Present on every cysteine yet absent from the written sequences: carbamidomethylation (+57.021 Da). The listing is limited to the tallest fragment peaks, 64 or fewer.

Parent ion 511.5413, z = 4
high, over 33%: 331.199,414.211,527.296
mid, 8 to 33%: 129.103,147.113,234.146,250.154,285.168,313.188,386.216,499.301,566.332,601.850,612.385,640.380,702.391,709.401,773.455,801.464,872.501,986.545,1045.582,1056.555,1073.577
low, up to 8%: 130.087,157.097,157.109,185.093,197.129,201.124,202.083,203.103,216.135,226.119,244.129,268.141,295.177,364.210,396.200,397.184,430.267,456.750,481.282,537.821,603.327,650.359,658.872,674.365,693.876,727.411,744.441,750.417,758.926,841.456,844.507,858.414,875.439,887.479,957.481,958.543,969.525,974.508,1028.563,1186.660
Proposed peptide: RQEILSNAGLRFEVVPSK 0.99
Calculated mass: 2042.1273 Da
Precursor mass error: +4.3 ppm
Share of listed intensity explained: 78%
Bond coverage: 13 of 17
Species: Homo sapiens
Precursor neutral mass: 2042.136 Da
Order taken from the database: R1-Q2, R11-V14
Assignments: y1-18 = 129.10, y1-17 = 130.09, y1 = 147.11, y3-18(2+) = 157.10, internal-PS = 185.09, internal-VP = 197.13, internal-LS = 201.12, internal-SN = 202.08, y2-18 = 216.14, y2 = 234.15, b2-17 = 268.14, b2 = 285.17, y3-18 = 313.19, y3 = 331.20, b6(2+) = 364.21, a3 = 386.22, b3-18 = 396.20, b3-17 = 397.18, b3 = 414.21, y4 = 430.27, b8(2+) = 456.75, y8(2+) = 481.28, a4 = 499.30, b4 = 527.30, y9(2+) = 537.82, y10(2+) = 566.33, y11(2+) = 601.85, a5 = 612.39, b5 = 640.38, y12-17(2+) = 650.36, y12(2+) = 658.87, y13-17(2+) = 693.88, y13(2+) = 702.39, b6-18 = 709.40, b6 = 727.41, y14-17(2+) = 750.42, y14(2+) = 758.93, b7 = 841.46

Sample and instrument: Source species: Homo sapiens. Peptides were produced with trypsin as the protease. Dissociation method: HCD.